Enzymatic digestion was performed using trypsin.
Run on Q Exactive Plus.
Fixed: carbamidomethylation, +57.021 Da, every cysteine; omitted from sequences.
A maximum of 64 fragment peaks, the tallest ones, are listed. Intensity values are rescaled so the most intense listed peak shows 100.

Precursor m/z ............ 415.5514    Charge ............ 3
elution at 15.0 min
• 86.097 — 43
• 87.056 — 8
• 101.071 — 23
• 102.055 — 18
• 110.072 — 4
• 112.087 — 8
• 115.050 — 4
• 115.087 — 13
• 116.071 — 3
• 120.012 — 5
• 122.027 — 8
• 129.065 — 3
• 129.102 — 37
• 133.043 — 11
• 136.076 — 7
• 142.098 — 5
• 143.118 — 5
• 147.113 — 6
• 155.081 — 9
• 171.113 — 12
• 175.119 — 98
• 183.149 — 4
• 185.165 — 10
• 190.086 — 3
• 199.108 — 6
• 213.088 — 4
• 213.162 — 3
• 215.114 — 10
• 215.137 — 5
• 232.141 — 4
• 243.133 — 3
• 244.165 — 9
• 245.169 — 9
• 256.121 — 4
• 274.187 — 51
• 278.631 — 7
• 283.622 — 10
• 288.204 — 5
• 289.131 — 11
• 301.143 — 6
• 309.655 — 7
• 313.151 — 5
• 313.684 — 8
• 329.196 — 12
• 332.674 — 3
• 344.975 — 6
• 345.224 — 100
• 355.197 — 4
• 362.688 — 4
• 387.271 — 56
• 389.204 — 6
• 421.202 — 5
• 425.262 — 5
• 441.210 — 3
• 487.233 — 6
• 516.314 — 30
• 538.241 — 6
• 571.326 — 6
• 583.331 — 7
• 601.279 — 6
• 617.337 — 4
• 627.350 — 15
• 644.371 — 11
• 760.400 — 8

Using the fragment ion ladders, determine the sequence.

Precursor neutral mass is 1243.632 Da (m/z 415.5514, charge state 3+).

The y series goes from the C-terminus, and its starting value is water plus a proton (19.018):
y1 175.119: +156.101 = R
y2 274.187: +99.068 = V
y3 387.271: +113.084 = L/I
y4 516.314: +129.043 = E
y5 644.371: +128.057 = Q
Last y -> MH+ (whole peptide): 600.27 = residues left unassigned

In the b series, reading runs from the N-terminus and begins at a proton (1.007):
b2 289.131: +288.124 = maybe C(+57.02) + K; order not shown
b4 487.233: +198.102 = maybe P + T; order not shown
b5 601.279: +114.046 = N

These singly charged ions give only part of the sequence: (288.124 Da)(198.102 Da)NQELVR. Any L could be I.

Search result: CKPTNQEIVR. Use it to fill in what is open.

288.124 = C[+57.0215]K (calculated 288.126)
198.102 = PT (calculated 198.100)
The peptide's calculated mass is 1243.634 Da.

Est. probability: 99%
Fragment ions: y1 175.119, y2 274.187, y3 387.271, y4 516.314, y5 644.371, b2 289.131, b4 487.233, b5 601.279, b5(2+) 301.143, y5-NH3 627.350, y5-H2O(2+) 313.684, a1 133.043, PT-CO internal 171.113, IV-CO internal 185.165, PT internal 199.108, IV internal 213.162, EI-CO internal 215.137, EI internal 243.133, PTN internal 313.151, PTNQ internal 441.210, immonium L/I 86.097, immonium N 87.056, immonium Q 101.071, immonium E 102.055, immonium R-NH3 112.087